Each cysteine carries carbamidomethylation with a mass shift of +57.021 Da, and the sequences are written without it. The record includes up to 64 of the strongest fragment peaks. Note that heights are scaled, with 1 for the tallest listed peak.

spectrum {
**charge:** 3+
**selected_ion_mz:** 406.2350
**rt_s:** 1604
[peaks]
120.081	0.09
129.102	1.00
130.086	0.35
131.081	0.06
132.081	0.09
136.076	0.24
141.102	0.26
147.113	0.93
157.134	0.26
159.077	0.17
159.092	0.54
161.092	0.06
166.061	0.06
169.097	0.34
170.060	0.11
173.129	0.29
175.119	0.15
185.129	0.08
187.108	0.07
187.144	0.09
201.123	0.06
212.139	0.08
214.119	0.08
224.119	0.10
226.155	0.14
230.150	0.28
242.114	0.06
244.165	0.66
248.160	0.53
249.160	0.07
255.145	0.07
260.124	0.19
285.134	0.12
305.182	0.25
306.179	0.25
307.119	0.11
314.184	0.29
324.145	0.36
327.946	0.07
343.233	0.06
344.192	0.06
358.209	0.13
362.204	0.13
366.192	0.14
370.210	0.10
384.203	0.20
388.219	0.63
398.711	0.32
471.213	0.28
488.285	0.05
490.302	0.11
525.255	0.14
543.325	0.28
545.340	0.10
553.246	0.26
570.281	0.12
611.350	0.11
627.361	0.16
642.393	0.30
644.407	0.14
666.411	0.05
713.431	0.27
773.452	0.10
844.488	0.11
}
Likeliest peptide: ALTSAEVEIKR (prob. 0.90)
Modified residues: none
Calculated mass: 1215.6823 Da
Share of listed intensity explained: 7%
Cleavages seen: 6 of 10
Peak labels: 157.13 a2+; 175.12 y1+; 185.13 b2+; 545.34 y4+; 644.41 y5+; 773.45 y6+; 844.49 y7+

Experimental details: The sample: organism: Metallosphaera javensis; material: whole cells; treatment: none (host monoculture). Digestion of the proteins employed trypsin. Fragmentation by HCD; spectra measured on Orbitrap Exploris 480.